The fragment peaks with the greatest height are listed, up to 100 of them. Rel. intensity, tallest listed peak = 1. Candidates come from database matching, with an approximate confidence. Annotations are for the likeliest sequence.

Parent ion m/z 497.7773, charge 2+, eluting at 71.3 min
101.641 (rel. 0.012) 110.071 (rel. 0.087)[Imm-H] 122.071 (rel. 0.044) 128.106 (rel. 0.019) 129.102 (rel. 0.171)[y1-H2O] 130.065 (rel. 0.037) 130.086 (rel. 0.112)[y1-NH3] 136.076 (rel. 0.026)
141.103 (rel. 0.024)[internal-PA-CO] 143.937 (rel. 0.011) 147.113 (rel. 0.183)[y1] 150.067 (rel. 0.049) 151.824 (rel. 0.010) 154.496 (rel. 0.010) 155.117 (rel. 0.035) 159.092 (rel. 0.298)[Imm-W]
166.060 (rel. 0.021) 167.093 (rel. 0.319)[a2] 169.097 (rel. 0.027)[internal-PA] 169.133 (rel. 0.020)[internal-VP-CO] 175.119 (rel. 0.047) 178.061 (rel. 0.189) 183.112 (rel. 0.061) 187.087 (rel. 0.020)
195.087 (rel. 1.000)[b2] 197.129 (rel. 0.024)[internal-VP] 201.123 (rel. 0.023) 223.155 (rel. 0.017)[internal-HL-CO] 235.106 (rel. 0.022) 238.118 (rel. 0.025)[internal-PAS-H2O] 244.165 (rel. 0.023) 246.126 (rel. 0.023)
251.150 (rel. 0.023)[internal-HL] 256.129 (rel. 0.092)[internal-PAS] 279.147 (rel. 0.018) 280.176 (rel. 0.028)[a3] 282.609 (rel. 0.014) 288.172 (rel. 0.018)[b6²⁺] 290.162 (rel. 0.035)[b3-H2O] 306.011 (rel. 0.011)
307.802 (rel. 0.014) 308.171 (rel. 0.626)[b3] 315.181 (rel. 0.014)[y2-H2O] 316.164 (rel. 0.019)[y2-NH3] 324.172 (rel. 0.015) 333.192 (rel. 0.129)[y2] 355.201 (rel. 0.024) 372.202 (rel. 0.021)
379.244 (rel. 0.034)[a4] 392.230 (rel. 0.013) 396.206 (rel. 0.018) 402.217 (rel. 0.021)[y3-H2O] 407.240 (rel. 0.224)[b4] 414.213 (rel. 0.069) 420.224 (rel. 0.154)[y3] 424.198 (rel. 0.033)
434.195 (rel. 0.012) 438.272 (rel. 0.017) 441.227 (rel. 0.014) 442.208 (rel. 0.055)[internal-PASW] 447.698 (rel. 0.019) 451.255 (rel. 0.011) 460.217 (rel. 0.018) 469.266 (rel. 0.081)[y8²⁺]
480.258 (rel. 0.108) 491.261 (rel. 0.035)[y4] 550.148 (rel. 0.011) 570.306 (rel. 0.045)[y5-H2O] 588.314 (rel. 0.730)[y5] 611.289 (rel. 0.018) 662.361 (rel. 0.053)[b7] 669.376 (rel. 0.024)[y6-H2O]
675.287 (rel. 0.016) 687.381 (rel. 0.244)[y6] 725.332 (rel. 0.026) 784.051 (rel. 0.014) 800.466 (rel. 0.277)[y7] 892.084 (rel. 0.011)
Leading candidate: GHLVPASWK
Est. probability: 99%
Modifications: none
Elemental formula: C47H71N13O11
Calculated monoisotopic mass: 993.5396 Da
Cleavages seen: 8 of 8
Stretches of unproven order: none

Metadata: Species of origin: Homo sapiens. The peptides result from digestion with trypsin. Fragmentation was done with HCD.